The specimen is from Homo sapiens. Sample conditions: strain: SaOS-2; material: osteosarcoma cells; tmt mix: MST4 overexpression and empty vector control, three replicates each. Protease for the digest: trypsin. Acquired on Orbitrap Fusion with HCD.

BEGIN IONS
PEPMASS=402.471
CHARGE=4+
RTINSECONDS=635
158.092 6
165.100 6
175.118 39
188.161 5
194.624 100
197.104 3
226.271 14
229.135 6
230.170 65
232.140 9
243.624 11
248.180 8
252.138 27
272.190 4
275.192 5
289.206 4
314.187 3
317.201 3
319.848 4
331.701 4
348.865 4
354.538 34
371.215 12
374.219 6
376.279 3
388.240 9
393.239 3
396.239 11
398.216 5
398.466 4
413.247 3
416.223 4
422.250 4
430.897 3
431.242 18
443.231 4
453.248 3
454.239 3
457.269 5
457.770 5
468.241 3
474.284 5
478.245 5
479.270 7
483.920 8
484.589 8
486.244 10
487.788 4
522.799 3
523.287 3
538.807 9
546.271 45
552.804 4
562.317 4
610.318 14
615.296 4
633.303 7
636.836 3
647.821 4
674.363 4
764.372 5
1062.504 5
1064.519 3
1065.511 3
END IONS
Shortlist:
1. [TMT6plex]-SGGDSNK[TMT6plex]N[Deamidated]GRR [99%]
Formula: C58[13C]8H113N21[15N]2O23 | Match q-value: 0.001 | Source protein: TBC1 domain family member 5 (TBC1D5, Q92609) | Residues: 31-41 | Organism: Homo sapiens | Observed mass: 1605.855 Da
Identified fragments: 158.092 y(1)-NH3+; 175.118 y(1)+; 194.624 y(3)++; 230.170 whole tag; 243.624 y(4)-NH3++; 252.138 y(4)++; 289.206 a(1)+; 317.201 b(1)+; 354.538 y(7)+++; 371.215 y(3)-NH3+; 374.219 b(2)+; 388.240 y(3)+; 398.216 p-NH3++++; 398.466 p-NH3++++ isotope; 422.250 y(5)-NH3++; 430.897 y(10)+++; 431.242 b(3)+; 479.270 y(6)-NH3++; 486.244 y(4)-NH3+; 487.788 y(6)++; 546.271 b(4)+; 552.804 b(7)++; 610.318 b(8)++; 615.296 b(5)-H2O+; 633.303 b(5)+; 636.836 y(10)-H2O++; 674.363 int(DSNK[TMT6plex])